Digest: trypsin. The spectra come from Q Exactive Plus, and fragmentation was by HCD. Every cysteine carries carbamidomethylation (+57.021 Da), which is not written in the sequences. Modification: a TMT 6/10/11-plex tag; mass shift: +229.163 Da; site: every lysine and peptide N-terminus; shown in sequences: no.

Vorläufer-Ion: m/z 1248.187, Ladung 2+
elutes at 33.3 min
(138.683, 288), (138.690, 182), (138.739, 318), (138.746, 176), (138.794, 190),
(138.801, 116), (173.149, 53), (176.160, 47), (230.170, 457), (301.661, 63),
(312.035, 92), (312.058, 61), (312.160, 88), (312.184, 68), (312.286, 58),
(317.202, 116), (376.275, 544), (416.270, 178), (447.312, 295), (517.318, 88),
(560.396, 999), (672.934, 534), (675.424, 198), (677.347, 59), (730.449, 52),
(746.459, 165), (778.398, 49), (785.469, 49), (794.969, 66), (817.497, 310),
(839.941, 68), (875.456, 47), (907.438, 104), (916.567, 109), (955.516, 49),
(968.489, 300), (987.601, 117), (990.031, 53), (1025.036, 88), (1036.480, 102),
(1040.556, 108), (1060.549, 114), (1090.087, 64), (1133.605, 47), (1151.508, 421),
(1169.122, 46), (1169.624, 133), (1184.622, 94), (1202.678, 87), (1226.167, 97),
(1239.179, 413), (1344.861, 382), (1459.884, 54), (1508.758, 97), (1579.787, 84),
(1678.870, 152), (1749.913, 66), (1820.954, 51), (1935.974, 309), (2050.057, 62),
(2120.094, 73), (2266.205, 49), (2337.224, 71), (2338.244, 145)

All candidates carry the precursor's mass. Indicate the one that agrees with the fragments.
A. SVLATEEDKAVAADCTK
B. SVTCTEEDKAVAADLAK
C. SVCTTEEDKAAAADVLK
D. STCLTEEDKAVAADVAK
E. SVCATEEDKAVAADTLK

Answer: B

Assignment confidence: 0.99
Fragment annotation:
- y1, 376.275
- y2, 447.312
- y3, 560.396
- y4, 675.424
- y5, 746.459
- y6, 817.497
- y7, 916.567
- y8, 987.601
- y9, 1344.861
- y9++, 672.934
- y10, 1459.884
- y10++, 730.449
- y11++, 794.969
- y14++, 990.031
- y15++, 1040.556
- y16++, 1090.087
- b1, 317.202
- b2, 416.270
- b3, 517.318
- b4, 677.347
- b5, 778.398
- b6, 907.438
- b7, 1036.480
- b8, 1151.508
- b9, 1508.758
- b11, 1678.870
- b11++, 839.941
- b12, 1749.913
- b12++, 875.456
- b13, 1820.954
- b14, 1935.974
- b14++, 968.489
- b15++, 1025.036
- b16, 2120.094
- b16++, 1060.549
- prec-H2O++, 1239.179
- cleaved tag, 230.170